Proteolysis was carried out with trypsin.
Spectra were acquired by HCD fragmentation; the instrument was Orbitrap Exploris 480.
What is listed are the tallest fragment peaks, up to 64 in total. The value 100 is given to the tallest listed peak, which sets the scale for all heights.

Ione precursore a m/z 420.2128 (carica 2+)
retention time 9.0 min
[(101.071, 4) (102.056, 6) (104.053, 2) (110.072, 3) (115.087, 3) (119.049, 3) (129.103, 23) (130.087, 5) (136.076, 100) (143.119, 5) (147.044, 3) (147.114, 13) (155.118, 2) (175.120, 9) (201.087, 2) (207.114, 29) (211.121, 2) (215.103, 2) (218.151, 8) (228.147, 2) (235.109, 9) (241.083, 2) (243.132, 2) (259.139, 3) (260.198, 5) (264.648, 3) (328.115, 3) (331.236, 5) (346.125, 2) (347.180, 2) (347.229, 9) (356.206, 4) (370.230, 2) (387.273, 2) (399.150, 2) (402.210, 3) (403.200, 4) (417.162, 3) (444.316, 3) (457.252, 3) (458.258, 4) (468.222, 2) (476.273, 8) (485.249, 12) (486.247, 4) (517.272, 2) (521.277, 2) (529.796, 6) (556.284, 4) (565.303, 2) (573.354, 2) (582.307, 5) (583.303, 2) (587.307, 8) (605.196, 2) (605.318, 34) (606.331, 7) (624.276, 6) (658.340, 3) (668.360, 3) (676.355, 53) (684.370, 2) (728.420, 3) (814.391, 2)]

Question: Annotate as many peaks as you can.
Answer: y1 +K at 147.114 | y2 +L at 260.198 | y3 +S at 347.229 | y4 +E at 476.273 | y5 +E at 605.318 | y6 +A at 676.355 | b2 +YA at 235.109 | y1-H2O at 129.103 | y1-NH3 at 130.087 | y5-H2O at 587.307 | y6-H2O at 658.340 | a2 at 207.114 | internal AE at 201.087 | internal EES-H2O at 328.115 | internal EES at 346.125 | internal AEES at 417.162 | imm(E) at 102.056 | imm(Y) at 136.076

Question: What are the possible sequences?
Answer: YAEESLK
Certainty: 99%
Alternative assignments: none
Apparently also in the isolation window: ARQEAQEIIAK [z=3] - y2 at 218.151 | b2 at 228.147 | y3 at 331.236 | b3 at 356.206 | b4 at 485.249 | b5 at 556.284